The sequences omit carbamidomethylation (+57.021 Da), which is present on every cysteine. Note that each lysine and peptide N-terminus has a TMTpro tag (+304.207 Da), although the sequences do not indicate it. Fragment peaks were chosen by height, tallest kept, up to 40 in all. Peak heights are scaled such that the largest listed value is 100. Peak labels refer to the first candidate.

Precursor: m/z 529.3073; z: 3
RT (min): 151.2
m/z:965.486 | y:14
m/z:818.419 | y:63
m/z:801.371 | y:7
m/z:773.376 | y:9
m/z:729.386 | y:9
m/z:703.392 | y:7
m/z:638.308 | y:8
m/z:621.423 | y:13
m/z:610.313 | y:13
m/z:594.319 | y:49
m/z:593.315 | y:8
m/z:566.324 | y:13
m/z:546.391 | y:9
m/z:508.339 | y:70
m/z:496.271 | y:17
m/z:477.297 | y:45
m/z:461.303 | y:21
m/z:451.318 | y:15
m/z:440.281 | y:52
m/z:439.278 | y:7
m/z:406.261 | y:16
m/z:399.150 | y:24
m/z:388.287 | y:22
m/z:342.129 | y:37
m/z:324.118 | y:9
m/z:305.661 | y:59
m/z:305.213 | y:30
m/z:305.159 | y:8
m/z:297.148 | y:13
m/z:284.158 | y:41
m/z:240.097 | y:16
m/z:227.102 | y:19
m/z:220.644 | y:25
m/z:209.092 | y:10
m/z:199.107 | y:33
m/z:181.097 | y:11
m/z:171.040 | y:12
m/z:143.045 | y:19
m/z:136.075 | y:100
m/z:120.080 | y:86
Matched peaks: 451.318 y1, 508.339 y2, 621.423 y3, 406.261 b1, 477.297 b2, 703.392 b4, 818.419 b5, 965.486 b6, 324.118 internal PED-H2O, 342.129 internal PED, 120.080 F immonium, 305.213 whole tag
Shortlist:
#1 TAPEDFLGK 99%
Modifications: only the fixed ones
Molecular formula: C60[13C]14H118N12[15N]4O21
Bonds covered: 7 of 8
From protein: THO complex subunit 1 (THOC1, Q96FV9)
Position in protein: 417-425
Measured neutral mass: 1584.900 Da
Stretches of unproven order: P3-E4

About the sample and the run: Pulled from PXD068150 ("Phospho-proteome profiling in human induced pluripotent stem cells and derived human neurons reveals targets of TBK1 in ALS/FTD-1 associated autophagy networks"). Source organism: Homo sapiens. Cell pellets lysed in guanidine HCl, reduced, alkylated, LysC/trypsin digested, TMTpro 18-plex labelled and pooled; TiO2 phosphopeptide enrichment with flow-through kept; high-pH reversed-phase fractionation; Orbitrap LC-MS/MS with HCD MS2. Conditions of this sample: method: TMTpro 18-plex, Orbitrap HCD MS2. The protease used was trypsin. Acquired with HCD fragmentation.